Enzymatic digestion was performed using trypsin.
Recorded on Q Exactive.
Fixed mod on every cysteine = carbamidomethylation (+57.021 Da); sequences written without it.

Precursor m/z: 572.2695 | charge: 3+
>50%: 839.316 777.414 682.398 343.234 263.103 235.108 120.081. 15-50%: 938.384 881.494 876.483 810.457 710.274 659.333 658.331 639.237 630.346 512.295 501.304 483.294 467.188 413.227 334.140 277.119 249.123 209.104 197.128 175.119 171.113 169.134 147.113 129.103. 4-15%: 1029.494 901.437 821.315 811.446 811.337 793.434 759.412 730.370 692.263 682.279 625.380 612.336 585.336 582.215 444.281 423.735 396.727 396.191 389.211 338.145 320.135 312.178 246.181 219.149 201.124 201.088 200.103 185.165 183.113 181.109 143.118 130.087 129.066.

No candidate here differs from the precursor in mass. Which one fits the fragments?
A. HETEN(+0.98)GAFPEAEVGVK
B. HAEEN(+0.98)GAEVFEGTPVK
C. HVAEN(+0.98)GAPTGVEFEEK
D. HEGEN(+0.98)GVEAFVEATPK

HAEEN(+0.98)GAEVFEGTPVK, choice B.

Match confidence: very strong
Peak assignments:
imm. F 120.081
b8 839.316
y3 343.234
y7 777.414
y6 630.346
y5 501.304
b7 710.274
b6 639.237
b2 209.104
y1 147.113
y1-18 129.103
b9 938.384
internal-PV-28 169.134
internal-PV 197.128
internal-FE 277.119
y8 876.483
y5-18 483.294
internal-FE-28 249.123
b4 467.188
internal-FEG 334.140
internal-AE 201.088
y6-18 612.336
b5 582.215
y1-17 130.087
b3 338.145
b3-18 320.135
b7-18 692.263
a7 682.279
y2 246.181
y4 444.281
y7^2 389.211
a2 181.109
internal-GA 129.066